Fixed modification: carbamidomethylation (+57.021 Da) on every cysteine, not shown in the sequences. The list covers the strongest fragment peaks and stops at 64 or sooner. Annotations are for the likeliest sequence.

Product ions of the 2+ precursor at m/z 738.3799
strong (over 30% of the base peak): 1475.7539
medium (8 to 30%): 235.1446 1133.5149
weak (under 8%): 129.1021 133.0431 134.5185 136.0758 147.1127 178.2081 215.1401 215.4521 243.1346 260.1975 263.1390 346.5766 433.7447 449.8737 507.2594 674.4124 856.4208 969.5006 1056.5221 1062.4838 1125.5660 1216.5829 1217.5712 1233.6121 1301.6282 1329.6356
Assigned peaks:
ion	m/z
y1-H2O	129.1021
immonium C(cam)	133.0431
y1	147.1127
a2	215.1401
b2	243.1346
y2	260.1975
y4	507.2594
b8	856.4208
b9	969.5006
b10	1056.5221
b11	1216.5829
y11	1233.6121
b12	1329.6356
parent	1475.7539
Interpretation: LEAARDEALSCLK, probability 0.99
Modified residues: only the fixed ones
Bond coverage: 6 of 12
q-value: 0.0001
Protein's organism: Trichoplusia ni
Precursor neutral mass: 1474.745 Da

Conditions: Organisms in this study: Spodoptera frugiperda and Trichoplusia ni. Experimental condition: strain: High Five; material: cells; extract: tryptic peptides, high pH reversed-phase prefractionated; method: MaxQuant Andromeda peak list, HCD FTMS. Protease for the digest: trypsin. The peak lists were processed by MaxQuant, which moves fragments of known charge to their 1+ m/z.